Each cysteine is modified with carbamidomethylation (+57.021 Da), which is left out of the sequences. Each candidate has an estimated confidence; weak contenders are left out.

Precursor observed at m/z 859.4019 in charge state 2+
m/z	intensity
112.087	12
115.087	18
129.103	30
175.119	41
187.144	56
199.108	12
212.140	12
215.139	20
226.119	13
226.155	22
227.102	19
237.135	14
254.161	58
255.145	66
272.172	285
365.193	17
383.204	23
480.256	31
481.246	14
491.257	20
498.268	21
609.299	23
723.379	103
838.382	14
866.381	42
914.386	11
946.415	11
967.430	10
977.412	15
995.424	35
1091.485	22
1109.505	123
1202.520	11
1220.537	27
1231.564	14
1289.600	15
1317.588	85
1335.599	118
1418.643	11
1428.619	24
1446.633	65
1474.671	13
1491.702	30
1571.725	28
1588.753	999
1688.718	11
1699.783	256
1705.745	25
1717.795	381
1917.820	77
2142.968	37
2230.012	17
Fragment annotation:
112.087	R-NH3 immonium
175.119	y(1)
199.108	a(2)
226.119	internal PQ
227.102	b(2)
254.161	y(2)-H2O
255.145	y(2)-NH3
272.172	y(2)
365.193	b(3)-H2O
383.204	b(3)
480.256	b(4)
498.268	y(4)
609.299	b(5)
723.379	y(6)
866.381	b(7)
967.430	a(8)
977.412	b(8)-H2O
995.424	b(8)
1091.485	y(9)-H2O
1109.505	y(9)
1202.520	b(10)-H2O
1220.537	b(10)
1289.600	a(11)
1317.588	b(11)
1335.599	y(11)
1418.643	a(12)
1428.619	b(12)-H2O
1446.633	b(12)
1474.671	y(12)-NH3
1491.702	y(12)
1571.725	y(13)-NH3
1588.753	y(13)
1717.795	prec
Top candidate: EPRPEPCEPQPEPR
Est. probability: 99%
Calculated monoisotopic mass: 1716.7890 Da
Error: +0.2 ppm
Matched intensity: 80%
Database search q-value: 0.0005
Measured neutral mass: 1716.789 Da

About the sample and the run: Species in the dataset: Spodoptera frugiperda and Trichoplusia ni. Experimental condition: strain: Sf21; material: cells; extract: tryptic peptides, high pH reversed-phase prefractionated; method: MaxQuant Andromeda peak list, HCD FTMS. Protein cleavage by trypsin. Multiply charged fragments may be listed at their singly charged m/z, since the data were charge-deconvoluted.